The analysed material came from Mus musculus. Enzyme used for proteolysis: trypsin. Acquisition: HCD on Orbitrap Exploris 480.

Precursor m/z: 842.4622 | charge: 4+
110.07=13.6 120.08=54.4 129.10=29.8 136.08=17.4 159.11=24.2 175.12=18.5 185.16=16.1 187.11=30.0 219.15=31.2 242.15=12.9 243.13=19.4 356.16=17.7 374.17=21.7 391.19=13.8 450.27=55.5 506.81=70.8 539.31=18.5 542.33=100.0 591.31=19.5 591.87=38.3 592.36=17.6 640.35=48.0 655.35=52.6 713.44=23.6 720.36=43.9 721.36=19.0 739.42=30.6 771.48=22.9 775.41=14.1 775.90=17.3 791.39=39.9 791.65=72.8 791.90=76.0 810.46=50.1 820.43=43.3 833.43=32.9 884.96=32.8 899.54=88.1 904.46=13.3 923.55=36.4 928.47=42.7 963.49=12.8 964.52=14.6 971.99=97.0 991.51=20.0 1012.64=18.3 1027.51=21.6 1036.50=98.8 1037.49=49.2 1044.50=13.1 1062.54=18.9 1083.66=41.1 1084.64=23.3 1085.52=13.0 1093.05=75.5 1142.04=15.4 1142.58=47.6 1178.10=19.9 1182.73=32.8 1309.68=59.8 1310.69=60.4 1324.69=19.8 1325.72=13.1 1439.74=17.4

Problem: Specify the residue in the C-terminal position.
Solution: R, arginine.

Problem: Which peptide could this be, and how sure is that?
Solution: SVFKPIVQIAVIESSESLDC[Carbamidomethyl]QLLAVTHAGVR
Conf.: very high
Other candidates: none found

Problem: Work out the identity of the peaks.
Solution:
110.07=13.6 [immonium H] 120.08=54.4 [immonium F] 129.10=29.8 [none] 136.08=17.4 [none] 159.11=24.2 [a2+] 175.12=18.5 [y1+] 185.16=16.1 [none] 187.11=30.0 [b2+] 219.15=31.2 [none] 242.15=12.9 [int. QI] 243.13=19.4 [int. IE] 356.16=17.7 [none] 374.17=21.7 [none] 391.19=13.8 [none] 450.27=55.5 [b8++] 506.81=70.8 [b9++] 539.31=18.5 [y5+] 542.33=100.0 [b10++] 591.31=19.5 [none] 591.87=38.3 [b11++] 592.36=17.6 [none] 640.35=48.0 [y6+] 655.35=52.6 [none] 713.44=23.6 [none] 720.36=43.9 [none] 721.36=19.0 [none] 739.42=30.6 [y7+] 771.48=22.9 [b7+] 775.41=14.1 [none] 775.90=17.3 [none] 791.39=39.9 [none] 791.65=72.8 [none] 791.90=76.0 [none] 810.46=50.1 [y8+] 820.43=43.3 [y15++] 833.43=32.9 [none] 884.96=32.8 [y16++] 899.54=88.1 [b8+] 904.46=13.3 [none] 923.55=36.4 [y9+] 928.47=42.7 [y17++] 963.49=12.8 [y18-NH3++] 964.52=14.6 [none] 971.99=97.0 [y18++] 991.51=20.0 [none] 1012.64=18.3 [b9+] 1027.51=21.6 [y19-H2O++] 1036.50=98.8 [y19++] 1037.49=49.2 [none] 1044.50=13.1 [none] 1062.54=18.9 [none] 1083.66=41.1 [b10+] 1084.64=23.3 [none] 1085.52=13.0 [none] 1093.05=75.5 [y20++] 1142.04=15.4 [none] 1142.58=47.6 [y21++] 1178.10=19.9 [y22++] 1182.73=32.8 [b11+] 1309.68=59.8 [none] 1310.69=60.4 [none] 1324.69=19.8 [none] 1325.72=13.1 [none] 1439.74=17.4 [y13+]

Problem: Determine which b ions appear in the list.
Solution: b2, b7, b8, b9, b10 and b11.

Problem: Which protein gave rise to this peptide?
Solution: Nuclear pore complex protein Nup155 (Nup155, Q99P88), residues 337 to 367.

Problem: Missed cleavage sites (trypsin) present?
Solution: No missed cleavages.